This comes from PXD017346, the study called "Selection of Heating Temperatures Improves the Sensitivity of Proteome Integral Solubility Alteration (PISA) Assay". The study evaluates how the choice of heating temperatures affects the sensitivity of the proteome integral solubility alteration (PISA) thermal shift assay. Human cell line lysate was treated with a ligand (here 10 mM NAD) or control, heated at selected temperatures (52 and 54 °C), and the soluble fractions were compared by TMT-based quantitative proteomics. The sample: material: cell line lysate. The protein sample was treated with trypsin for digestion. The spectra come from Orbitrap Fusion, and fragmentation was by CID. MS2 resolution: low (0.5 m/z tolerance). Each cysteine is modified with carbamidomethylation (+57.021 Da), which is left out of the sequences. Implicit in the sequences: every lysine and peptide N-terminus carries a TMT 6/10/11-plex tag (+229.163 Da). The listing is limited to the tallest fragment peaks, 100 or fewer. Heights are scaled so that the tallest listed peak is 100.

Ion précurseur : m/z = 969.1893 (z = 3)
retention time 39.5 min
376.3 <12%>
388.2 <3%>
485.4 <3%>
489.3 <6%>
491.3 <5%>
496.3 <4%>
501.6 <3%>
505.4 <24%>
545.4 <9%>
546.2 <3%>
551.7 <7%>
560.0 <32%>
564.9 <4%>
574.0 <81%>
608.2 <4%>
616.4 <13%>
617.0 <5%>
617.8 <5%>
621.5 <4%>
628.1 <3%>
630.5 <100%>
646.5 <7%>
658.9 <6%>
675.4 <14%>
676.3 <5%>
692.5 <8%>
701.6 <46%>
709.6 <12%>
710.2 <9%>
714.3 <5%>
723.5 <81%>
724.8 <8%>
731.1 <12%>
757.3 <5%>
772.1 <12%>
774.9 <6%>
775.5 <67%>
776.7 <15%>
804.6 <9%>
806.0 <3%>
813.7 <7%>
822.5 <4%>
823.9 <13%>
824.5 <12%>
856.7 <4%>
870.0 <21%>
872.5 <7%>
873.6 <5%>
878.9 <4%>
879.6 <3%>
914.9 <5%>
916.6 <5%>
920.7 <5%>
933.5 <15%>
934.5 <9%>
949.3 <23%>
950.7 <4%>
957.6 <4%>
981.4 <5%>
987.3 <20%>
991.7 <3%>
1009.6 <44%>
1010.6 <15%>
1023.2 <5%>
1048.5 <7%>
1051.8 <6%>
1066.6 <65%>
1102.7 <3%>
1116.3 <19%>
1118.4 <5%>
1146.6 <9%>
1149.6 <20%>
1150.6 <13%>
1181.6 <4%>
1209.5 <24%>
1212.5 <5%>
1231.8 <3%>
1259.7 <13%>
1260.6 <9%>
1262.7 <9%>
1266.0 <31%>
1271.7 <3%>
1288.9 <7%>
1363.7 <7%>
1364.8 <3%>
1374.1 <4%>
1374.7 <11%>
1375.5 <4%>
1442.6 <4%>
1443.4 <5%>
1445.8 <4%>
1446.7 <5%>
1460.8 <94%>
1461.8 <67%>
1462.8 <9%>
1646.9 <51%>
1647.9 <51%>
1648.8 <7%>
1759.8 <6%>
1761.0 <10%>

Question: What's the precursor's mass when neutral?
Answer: The expression (m/z − 1.00728) × 3 evaluates to 2904.546 Da.

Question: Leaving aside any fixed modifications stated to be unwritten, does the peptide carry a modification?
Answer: No reportable modification.

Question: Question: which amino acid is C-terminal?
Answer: It is lysine (K).

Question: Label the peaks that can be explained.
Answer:
y1 +K	376.3
y2 +I	489.3
y3 +W	675.4
y4 +E	804.6
y5 +E	933.5
y6 +D	1048.5
y7 +T	1149.6
y8 +L	1262.7
y9 +T	1363.7
y10 +P	1460.8
y10 2+	731.1
y11 +W	1646.9
y11 2+	823.9
y13 2+ +HI	949.3
b3 +TTI	545.4
b4 +T	646.5
b5 +E	775.5
b6 +P	872.5
b7 +H	1009.6
b7 2+	505.4
b8 +H	1146.6
b8 2+	574.0
b9 +I	1259.7
b9 2+	630.5
b10 +W	1445.8
b10 2+	723.5
b11 2+ +P	772.1
b12 2+ +T	822.5
b13 2+ +L	878.9
b15 2+ +TD	987.3
b16 3+ +E	701.6
b17 2+ +E	1116.3
b18 2+ +W	1209.5
b19 2+ +I	1266.0
b5-H2O	757.3
b10-H2O 2+	714.3
b13-H2O 2+	870.0
b3 M+1	546.2
y3 M+1	676.3
y5 M+1	934.5
b7 M+1	1010.6
y7 M+1	1150.6
b9 M+1	1260.6
y9 M+1	1364.8
y10 M+1	1461.8
y11 M+1	1647.9

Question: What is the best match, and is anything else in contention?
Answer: {"TTITEPHHIWPTLTDEEWIK": "high"}

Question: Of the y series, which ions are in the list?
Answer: y1, y2, y3, y4, y5, y6, y7, y8, y9, y10, y11 and y13.